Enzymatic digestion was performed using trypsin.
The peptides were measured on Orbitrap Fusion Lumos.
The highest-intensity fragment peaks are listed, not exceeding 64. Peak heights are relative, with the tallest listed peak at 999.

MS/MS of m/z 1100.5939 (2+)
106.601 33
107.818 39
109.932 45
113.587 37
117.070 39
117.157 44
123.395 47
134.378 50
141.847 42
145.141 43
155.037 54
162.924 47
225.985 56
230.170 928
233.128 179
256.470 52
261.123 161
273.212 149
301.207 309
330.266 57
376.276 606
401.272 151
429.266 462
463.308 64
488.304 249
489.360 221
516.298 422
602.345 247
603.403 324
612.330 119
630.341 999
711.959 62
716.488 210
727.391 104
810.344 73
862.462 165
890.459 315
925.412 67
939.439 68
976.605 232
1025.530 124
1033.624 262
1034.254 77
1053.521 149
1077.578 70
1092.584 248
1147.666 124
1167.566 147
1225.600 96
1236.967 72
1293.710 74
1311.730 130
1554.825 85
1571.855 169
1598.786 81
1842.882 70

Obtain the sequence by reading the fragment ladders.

Precursor m/z = 1100.5939, charge = 2+, neutral mass = 2199.173 Da.

y-ion series, C-terminus onward, starting at 19.018 (water plus a proton):
y1 376.276: +357.258 = K(+229.16)
y2 489.360: +113.084 = L/I
y3 603.403: +114.043 = N
y4 716.488: +113.085 = L/I
y6 976.605: +260.117 = tentatively L/I + M(+15.99), or P + Y, order unknown
y7 1033.624: +57.019 = G
y8 1147.666: +114.042 = N
From the final y ion to the full peptide (MH+): 1052.51 = a gap (residues unknown)

b ladder, read from the N-terminal end, beginning with a proton (1.007):
b1 301.207: +300.200 = A with the terminal +229.16
b2 429.266: +128.059 = Q
b3 516.298: +87.032 = S
b4 630.341: +114.043 = N
b5 727.391: +97.050 = P
b6 890.459: +163.068 = Y
b7 1053.521: +163.062 = Y
b8 1167.566: +114.045 = N

These steps get as far as (+229.16)-AQSNPYYNG{260.117}LNLK(+229.16), leaving the gaps open. L = Leu or Ile.

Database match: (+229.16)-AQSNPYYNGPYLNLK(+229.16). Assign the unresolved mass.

The gap of 260.117 is PY, calculated 260.116.
The peptide's calculated mass is 2199.173 Da.

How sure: 99%
Matched peaks:
630.341,b4
230.170,tag ion
376.276,y1
429.266,b2
516.298,b3
603.403,y3
890.459,b6
301.207,b1
1033.624,y7
488.304,a3
602.345,a4
976.605,y6
489.360,y2
716.488,y4
233.128,int. PY-CO
862.462,a6
261.123,int. PY
401.272,a2
1053.521,b7
273.212,a1
1167.566,b8
1025.530,a7
1147.666,y8
612.330,b4-H2O
727.391,b5
1293.710,y9-NH3